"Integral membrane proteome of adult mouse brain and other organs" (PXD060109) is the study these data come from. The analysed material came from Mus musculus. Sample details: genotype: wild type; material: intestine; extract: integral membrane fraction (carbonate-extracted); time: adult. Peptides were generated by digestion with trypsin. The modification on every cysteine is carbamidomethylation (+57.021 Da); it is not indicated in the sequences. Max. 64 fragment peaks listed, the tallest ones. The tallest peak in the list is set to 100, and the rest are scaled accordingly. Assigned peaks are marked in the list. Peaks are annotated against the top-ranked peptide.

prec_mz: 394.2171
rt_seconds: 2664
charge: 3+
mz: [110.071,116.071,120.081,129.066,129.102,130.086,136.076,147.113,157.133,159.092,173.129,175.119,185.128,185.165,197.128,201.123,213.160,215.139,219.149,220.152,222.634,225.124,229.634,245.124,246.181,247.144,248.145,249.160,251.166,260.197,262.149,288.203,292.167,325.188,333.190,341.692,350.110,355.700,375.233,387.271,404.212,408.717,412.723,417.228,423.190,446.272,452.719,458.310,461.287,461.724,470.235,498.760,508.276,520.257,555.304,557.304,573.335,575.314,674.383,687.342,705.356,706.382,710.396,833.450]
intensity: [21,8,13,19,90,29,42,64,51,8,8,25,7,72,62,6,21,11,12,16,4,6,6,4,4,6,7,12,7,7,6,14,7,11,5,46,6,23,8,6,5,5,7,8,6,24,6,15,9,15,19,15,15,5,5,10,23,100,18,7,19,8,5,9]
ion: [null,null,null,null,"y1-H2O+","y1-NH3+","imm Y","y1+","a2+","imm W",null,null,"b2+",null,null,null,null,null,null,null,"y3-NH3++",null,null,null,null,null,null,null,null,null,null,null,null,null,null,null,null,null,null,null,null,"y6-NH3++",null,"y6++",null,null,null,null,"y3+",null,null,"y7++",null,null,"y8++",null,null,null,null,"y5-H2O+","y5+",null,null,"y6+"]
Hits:
1) ALYKEDWKK [confident, 99%]
Modifications: none | Molecular formula: C56H85N13O15 | Calculated monoisotopic mass: 1179.6288 Da | Share of listed intensity explained: 33% | Bonds covered: 6 of 8 | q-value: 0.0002 | Source protein: Butyrophilin-like protein 1 (Btnl1, Q7TST0) | Species: Mus musculus | Observed mass: 1179.629 Da | Stretches of unproven order: E5-D6, W7-K8